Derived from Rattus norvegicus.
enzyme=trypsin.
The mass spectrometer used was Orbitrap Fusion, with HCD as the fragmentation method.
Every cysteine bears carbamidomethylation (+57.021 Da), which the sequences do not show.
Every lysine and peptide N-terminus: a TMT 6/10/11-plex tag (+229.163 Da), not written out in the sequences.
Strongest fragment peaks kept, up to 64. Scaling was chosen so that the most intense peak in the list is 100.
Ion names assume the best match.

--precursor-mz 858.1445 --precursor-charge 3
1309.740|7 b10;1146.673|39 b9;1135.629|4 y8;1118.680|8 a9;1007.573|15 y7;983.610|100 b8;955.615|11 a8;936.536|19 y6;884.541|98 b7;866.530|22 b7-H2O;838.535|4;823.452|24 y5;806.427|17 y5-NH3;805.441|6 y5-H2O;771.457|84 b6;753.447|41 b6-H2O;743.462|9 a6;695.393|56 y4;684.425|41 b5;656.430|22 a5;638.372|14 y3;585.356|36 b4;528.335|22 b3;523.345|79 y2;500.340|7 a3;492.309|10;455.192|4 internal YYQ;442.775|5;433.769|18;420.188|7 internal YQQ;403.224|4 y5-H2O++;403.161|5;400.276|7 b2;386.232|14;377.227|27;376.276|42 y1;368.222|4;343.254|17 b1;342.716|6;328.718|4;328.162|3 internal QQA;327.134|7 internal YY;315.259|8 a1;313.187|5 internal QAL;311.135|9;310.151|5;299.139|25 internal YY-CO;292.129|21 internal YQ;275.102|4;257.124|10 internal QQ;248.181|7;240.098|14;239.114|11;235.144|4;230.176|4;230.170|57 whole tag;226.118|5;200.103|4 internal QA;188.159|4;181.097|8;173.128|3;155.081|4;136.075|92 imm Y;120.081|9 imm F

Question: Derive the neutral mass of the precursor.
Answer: 2571.412 Da = 3 × (m/z − 1.00728).

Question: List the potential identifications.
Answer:
* LGQGVSLVYYQQALQGDFK | 0.99